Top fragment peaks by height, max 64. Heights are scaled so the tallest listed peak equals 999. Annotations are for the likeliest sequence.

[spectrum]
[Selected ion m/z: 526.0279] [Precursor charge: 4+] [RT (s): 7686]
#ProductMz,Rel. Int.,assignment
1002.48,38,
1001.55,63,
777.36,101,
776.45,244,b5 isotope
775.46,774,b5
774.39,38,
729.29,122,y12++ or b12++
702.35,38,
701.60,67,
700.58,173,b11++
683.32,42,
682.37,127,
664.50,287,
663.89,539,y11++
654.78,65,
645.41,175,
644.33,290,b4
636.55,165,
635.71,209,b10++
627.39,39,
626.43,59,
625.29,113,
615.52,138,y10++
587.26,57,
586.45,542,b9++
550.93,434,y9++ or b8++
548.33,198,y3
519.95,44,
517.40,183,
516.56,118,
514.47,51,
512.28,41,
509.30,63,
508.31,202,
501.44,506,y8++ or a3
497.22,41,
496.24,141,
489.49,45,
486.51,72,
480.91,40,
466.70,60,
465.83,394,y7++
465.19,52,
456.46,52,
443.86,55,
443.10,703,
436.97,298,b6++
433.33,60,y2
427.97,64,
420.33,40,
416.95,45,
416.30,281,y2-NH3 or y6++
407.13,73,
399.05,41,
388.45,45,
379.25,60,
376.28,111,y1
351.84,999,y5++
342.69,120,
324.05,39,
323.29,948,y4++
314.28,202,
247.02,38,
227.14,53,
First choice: [TMT6plex]-LDADMPEVAVEGPN[Deamidated]GK[TMT6plex], probability 98%
Modifications: a TMT 6/10/11-plex tag on the N-terminus, deamidation on N14 and a TMT 6/10/11-plex tag on K16; Calculated monoisotopic mass: 2100.0815 Da; Mass error: +0.5 ppm; Protein's organism: Homo sapiens; Precursor neutral mass: 2100.082 Da

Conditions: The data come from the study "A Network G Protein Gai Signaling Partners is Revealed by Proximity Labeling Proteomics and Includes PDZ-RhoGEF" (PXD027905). Species sampled: Homo sapiens. Digested with trypsin. How were the spectra acquired? On Orbitrap Fusion, using CID. Low-resolution MS/MS; allow 0.5 m/z on fragment masses.